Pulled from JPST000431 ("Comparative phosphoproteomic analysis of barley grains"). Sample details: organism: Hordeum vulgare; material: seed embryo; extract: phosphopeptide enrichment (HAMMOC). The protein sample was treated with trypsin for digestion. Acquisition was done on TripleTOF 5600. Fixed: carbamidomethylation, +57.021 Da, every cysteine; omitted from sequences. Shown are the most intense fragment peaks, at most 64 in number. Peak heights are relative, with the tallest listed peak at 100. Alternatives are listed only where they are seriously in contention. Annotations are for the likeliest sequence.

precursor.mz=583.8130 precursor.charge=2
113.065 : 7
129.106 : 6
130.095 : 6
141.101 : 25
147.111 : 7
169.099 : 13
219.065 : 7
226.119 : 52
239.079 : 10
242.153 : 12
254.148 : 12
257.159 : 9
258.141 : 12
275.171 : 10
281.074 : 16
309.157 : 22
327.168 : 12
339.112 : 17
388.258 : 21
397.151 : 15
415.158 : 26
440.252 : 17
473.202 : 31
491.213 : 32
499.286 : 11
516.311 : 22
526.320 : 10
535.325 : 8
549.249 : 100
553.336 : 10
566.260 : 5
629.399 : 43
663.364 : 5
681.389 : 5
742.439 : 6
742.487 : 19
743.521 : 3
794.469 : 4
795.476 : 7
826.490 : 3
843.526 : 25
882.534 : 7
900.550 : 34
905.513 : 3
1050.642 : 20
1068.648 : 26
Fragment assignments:
mz,ion
147.11,y1 +K
275.17,y2 +Q
388.26,y3 +L
516.31,y4 +Q
629.40,y5 +I
742.49,y6 +L
843.53,y7 +T
900.55,y8 +G
257.16,y2-H2O
258.14,y2-NH3
499.29,y4-NH3
826.49,y7-NH3
882.53,y8-H2O
169.10,b2-H3PO4
226.12,b3-H3PO4
327.17,b4-H3PO4
440.25,b5-H3PO4
553.34,b6-H3PO4
681.39,b7-H3PO4
794.47,b8-H3PO4
239.08,a2
Best hit: S[Phospho]VGTLIQLQK
Confidence: 99%
Calculated mass: 1165.6108 Da; Mass error: +0.6 ppm; Intensity explained: 45%; Backbone bonds with an ion: 8 of 9; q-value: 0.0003; Observed mass: 1165.611 Da